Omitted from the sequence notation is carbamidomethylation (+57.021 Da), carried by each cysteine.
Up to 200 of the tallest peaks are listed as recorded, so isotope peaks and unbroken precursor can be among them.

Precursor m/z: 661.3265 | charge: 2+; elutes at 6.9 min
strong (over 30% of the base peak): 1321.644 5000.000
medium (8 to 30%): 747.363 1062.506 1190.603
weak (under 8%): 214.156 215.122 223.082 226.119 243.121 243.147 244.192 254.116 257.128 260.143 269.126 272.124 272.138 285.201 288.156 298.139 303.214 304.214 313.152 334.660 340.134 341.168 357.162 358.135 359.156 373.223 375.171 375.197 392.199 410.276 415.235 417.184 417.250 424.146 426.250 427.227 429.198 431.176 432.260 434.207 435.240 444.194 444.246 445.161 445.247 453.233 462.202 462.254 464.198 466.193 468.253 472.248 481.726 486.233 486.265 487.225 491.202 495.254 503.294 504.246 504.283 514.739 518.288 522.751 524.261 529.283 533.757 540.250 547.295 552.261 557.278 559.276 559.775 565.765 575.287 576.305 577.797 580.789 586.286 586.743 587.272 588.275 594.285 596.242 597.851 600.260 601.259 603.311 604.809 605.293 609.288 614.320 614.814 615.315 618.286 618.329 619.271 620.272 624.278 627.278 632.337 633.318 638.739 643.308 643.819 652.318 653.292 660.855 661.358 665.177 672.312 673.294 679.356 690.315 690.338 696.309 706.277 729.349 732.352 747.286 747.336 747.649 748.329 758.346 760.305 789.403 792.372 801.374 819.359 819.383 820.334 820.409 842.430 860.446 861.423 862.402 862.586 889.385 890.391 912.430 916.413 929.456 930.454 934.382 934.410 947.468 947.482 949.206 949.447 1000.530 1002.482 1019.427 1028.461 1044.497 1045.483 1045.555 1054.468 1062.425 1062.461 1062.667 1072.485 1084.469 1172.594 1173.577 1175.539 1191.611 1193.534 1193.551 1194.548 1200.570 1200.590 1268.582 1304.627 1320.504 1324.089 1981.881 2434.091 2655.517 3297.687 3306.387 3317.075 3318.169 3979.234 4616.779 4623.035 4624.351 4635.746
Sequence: MKDSLDEAERK
Match probability: 99%
PTMs: none; Precursor mass error: +3.1 ppm; Matched intensity: 68%; Cleavages seen: 10 of 10; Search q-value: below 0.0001; Observed mass: 1320.638 Da; Residues whose order the peaks leave open: none
Fragment matches: 303.214 (y_2), 432.260 (y_3), 503.294 (y_4), 632.337 (y_5), 747.363 (y_6), 860.446 (y_7), 947.482 (y_8), 1062.506 (y_9), 1190.603 (y_10), 260.143 (b_2), 375.171 (b_3), 462.202 (b_4), 575.287 (b_5), 690.315 (b_6), 819.359 (b_7), 1019.427 (b_9), 1175.539 (b_10), 415.235 (y_3-NH3), 486.265 (y_4-NH3), 615.315 (y_5-NH3), 729.349 (y_6-H2O), 842.430 (y_7-H2O), 1044.497 (y_9-H2O), 1045.483 (y_9-NH3), 522.751 (y_9-H2O 2+), 1172.594 (y_10-H2O), 1173.577 (y_10-NH3), 357.162 (b_3-H2O), 444.194 (b_4-H2O), 557.278 (b_5-H2O), 434.207 (a_4), 547.295 (a_5), 652.318 (precursor-H2O 2+), 1321.644 (precursor), 429.198 (int. LDEA), 431.176 (int. DSLD), 444.246 (int. KDSL), 486.233 (int. EAER), 1191.611 (y_10 iso1)

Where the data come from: The sample originates from Adineta vaga. Sample conditions: material: whole animal soluble protein extract. The proteins underwent trypsin digestion. The measurements were made on timsTOF Pro.